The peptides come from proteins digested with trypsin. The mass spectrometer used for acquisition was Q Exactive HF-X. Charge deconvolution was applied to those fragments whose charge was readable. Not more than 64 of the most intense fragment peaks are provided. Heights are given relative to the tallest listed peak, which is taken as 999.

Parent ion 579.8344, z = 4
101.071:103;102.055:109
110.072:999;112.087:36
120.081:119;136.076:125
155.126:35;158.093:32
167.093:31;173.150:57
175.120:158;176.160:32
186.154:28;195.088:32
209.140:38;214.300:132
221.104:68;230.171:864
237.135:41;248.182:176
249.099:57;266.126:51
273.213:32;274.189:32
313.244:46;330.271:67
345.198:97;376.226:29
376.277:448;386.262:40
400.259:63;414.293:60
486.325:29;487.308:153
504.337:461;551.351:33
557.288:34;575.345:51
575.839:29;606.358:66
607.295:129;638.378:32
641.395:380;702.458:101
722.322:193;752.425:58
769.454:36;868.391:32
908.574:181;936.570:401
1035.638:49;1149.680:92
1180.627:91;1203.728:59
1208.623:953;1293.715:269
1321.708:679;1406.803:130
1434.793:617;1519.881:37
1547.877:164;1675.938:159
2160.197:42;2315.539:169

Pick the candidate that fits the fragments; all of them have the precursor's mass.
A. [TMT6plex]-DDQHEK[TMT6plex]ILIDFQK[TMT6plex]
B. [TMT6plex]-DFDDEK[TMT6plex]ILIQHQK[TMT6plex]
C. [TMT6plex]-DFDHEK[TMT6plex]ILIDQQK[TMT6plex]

Answer B: [TMT6plex]-DFDDEK[TMT6plex]ILIQHQK[TMT6plex].

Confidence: almost certain
Peak labels:
m/z 101.071: immonium Q
m/z 102.055: immonium E
m/z 110.072: immonium H
m/z 120.081: immonium F
m/z 230.171: intact tag
m/z 266.126: internal-QH
m/z 345.198: b1
m/z 376.277: y1
m/z 486.325: y2-18
m/z 487.308: y2-17
m/z 504.337: y2
m/z 607.295: b3
m/z 641.395: y3
m/z 722.322: b4
m/z 752.425: y4-17
m/z 769.454: y4
m/z 1180.627: a6
m/z 1208.623: b6
m/z 1293.715: a7
m/z 1321.708: b7
m/z 1406.803: a8
m/z 1434.793: b8
m/z 1519.881: a9
m/z 1547.877: b9
m/z 1675.938: b10